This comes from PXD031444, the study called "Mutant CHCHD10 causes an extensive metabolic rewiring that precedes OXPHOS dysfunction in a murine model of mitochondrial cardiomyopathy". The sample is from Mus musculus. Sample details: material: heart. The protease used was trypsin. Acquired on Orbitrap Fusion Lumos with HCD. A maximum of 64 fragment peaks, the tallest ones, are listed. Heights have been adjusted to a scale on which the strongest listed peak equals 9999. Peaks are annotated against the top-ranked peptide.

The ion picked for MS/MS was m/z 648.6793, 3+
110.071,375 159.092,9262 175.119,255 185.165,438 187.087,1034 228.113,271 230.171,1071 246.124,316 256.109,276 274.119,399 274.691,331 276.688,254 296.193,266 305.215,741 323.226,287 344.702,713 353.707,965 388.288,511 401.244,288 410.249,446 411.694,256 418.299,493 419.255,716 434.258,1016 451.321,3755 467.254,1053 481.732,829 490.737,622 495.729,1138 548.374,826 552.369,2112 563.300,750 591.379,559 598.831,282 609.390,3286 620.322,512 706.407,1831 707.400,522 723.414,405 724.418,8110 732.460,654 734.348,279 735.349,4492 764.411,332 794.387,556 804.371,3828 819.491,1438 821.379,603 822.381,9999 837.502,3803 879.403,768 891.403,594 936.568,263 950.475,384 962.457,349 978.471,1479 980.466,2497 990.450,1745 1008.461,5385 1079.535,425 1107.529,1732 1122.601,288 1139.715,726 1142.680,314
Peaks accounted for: imm. W at 159.09, int(SW-CO) at 246.12, int(SW-H2O) at 256.11, int(SW) at 274.12, y2^2+ at 276.69, y3-H2O^2+ at 296.19, whole tag at 305.22, y4-H2O^2+ at 353.71, y5-H2O^2+ at 410.25, y5^2+ at 419.26, b1 at 434.26, y1 at 451.32, y2 at 552.37, b2 at 563.30, y3-H2O at 591.38, y3 at 609.39, b3 at 620.32, y4-H2O at 706.41, y4 at 724.42, b4 at 735.35, a5 at 794.39, b5-H2O at 804.37, y5-H2O at 819.49, b5 at 822.38, y5 at 837.50, y6 at 936.57, a6 at 980.47, b6-H2O at 990.45, b6 at 1008.46, a7 at 1079.54, b7 at 1107.53
Interpretation: [+304.2071]-EEGDSWVLN[+0.9840]GTK[+304.2071] 99%
Elemental formula: C73[13C]14H136N16[15N]4O29
Precursor error: +1.4 ppm
Cleavages seen: 11 of 11
Protein: Short-chain specific acyl-CoA dehydrogenase, mitochondrial (Acads, Q07417)
Protein positions: 172-183
Organism: Mus musculus
Precursor neutral mass: 1943.016 Da